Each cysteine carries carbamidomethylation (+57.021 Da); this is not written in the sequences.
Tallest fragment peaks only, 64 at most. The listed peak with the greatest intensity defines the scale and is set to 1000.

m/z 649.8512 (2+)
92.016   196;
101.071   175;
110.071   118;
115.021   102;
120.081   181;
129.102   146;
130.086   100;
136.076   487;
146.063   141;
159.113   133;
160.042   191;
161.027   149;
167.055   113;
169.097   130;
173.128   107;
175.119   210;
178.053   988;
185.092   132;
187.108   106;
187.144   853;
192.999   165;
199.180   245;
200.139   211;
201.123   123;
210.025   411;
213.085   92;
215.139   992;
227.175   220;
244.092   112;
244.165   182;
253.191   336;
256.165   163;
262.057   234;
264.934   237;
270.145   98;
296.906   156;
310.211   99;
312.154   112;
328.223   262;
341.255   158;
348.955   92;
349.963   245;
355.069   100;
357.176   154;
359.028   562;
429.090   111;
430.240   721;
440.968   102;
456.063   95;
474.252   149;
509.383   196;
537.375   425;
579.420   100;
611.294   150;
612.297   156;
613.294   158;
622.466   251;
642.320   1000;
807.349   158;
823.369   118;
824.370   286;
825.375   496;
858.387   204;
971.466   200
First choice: TLILTDPDAPSR
Chance of being right: 0.99
PTMs: none; Molecular formula: C56H95N15O20; Explained intensity: 28%; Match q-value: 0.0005; Taxon: Mus musculus; Precursor neutral mass: 1297.688 Da
Assignments:
92.016   196 "none";
101.071   175 "none";
110.071   118 "none";
115.021   102 "none";
120.081   181 "none";
129.102   146 "none";
130.086   100 "none";
136.076   487 "none";
146.063   141 "none";
159.113   133 "none";
160.042   191 "none";
161.027   149 "none";
167.055   113 "none";
169.097   130 "none";
173.128   107 "none";
175.119   210 "y1";
178.053   988 "none";
185.092   132 "none";
187.108   106 "none";
187.144   853 "a2";
192.999   165 "none";
199.180   245 "none";
200.139   211 "none";
201.123   123 "none";
210.025   411 "none";
213.085   92 "none";
215.139   992 "b2";
227.175   220 "none";
244.092   112 "none";
244.165   182 "none";
253.191   336 "none";
256.165   163 "none";
262.057   234 "none";
264.934   237 "none";
270.145   98 "none";
296.906   156 "none";
310.211   99 "b3-H2O";
312.154   112 "none";
328.223   262 "b3";
341.255   158 "none";
348.955   92 "none";
349.963   245 "none";
355.069   100 "none";
357.176   154 "none";
359.028   562 "none";
429.090   111 "none";
430.240   721 "y4";
440.968   102 "none";
456.063   95 "none";
474.252   149 "none";
509.383   196 "none";
537.375   425 "none";
579.420   100 "none";
611.294   150 "none";
612.297   156 "none";
613.294   158 "none";
622.466   251 "none";
642.320   1000 "y6";
807.349   158 "none";
823.369   118 "none";
824.370   286 "none";
825.375   496 "none";
858.387   204 "y8";
971.466   200 "none"

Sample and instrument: Sample species: Mus musculus. Conditions of this sample: strain: C57BL/6J; material: testis; time: 8 weeks of age; extract: calmodulin immunoprecipitation eluate. Protease used: trypsin. MS/MS acquired on Q Exactive HF. Charge deconvolution was applied to those fragments whose charge was readable.